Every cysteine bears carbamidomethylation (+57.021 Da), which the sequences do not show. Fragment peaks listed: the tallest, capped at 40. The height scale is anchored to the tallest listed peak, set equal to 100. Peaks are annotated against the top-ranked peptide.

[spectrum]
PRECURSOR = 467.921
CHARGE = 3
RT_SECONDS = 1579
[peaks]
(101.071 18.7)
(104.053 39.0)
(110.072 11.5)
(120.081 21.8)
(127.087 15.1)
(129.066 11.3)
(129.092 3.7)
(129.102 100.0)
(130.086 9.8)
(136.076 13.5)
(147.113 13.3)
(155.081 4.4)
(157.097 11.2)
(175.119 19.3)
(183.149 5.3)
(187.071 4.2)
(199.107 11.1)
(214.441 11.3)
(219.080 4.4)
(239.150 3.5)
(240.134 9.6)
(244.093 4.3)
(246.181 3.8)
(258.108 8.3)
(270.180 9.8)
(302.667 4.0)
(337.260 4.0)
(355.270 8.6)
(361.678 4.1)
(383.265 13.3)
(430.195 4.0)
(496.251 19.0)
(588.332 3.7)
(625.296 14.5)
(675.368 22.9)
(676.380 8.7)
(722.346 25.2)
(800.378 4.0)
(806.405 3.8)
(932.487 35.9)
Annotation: 175.119 y1; 496.251 y4; 625.296 y5; 722.346 y6; 361.678 y6^2; 932.487 y8; 157.097 b2; 129.102 a2; 187.071 EG internal; 101.071 immonium Q; 136.076 immonium Y
Possible identities: {"VGGQKPIPEGYTR": "99%"}
PTMs: none; Formula: C62H100N18O19; Theoretical neutral mass: 1400.7412 Da; Backbone bonds with an ion: 6 of 12; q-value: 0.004; Species: Dreissena polymorpha; Observed mass: 1400.741 Da; Residues whose order the peaks leave open: V1-G2, G3-K5, P6-I7, G10-T12

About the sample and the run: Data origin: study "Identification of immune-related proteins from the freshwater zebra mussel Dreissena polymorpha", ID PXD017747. Sample organism: Dreissena polymorpha. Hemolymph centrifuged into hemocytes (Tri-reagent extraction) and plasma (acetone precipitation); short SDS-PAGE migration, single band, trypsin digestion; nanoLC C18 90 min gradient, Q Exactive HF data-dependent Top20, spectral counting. Protease used: trypsin. Data were collected on Q Exactive HF.